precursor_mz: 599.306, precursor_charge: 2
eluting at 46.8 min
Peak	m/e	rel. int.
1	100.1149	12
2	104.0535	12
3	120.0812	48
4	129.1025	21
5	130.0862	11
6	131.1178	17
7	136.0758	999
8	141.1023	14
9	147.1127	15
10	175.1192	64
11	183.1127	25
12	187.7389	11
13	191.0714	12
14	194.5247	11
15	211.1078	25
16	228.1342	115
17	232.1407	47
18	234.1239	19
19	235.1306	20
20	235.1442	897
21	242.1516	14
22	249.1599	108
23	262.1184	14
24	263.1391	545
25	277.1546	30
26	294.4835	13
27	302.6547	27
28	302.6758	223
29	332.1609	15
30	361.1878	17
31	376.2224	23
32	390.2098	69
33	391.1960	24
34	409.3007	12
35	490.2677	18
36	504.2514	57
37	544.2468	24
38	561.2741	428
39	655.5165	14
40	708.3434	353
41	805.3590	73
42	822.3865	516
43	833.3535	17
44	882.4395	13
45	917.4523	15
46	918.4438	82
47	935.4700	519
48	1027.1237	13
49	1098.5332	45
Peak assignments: y1 = 175.12; y2 = 232.14; y4 = 390.21; y5 = 504.25; y6 = 561.27; y7 = 708.34; y8 = 822.39; y9 = 935.47; y10 = 1098.53; b2 = 263.14; b3 = 376.22; b4 = 490.27; y6-17 = 544.25; y8-17 = 805.36; y9-18 = 917.45; y9-17 = 918.44; a2 = 235.14; LN internal = 228.13; NF-28 internal = 234.12; YL-28 internal = 249.16; NF internal = 262.12; YL internal = 277.15; YLN internal = 391.20; immonium F = 120.08; immonium Y = 136.08
Best match: VYLNFGNGTGR
Conf.: 99%
Modified residues: none
Molecular formula: C53H80N16O16
Share of listed intensity explained: 90%
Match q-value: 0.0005

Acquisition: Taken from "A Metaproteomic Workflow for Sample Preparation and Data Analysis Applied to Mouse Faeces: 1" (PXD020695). Methodological study of metaproteomics on mouse faeces, assessing sample preparation (with or without low speed centrifugation to remove debris) and data analysis strategies such as metagenome-derived versus single-organism databases and one- versus two-step searches. Metaproteome results are compared with metagenome taxonomy and function. Experimental condition: organism: mouse gut metagenome; material: faeces. The proteins were cleaved with trypsin. Fragmentation by HCD; spectra measured on Q Exactive HF.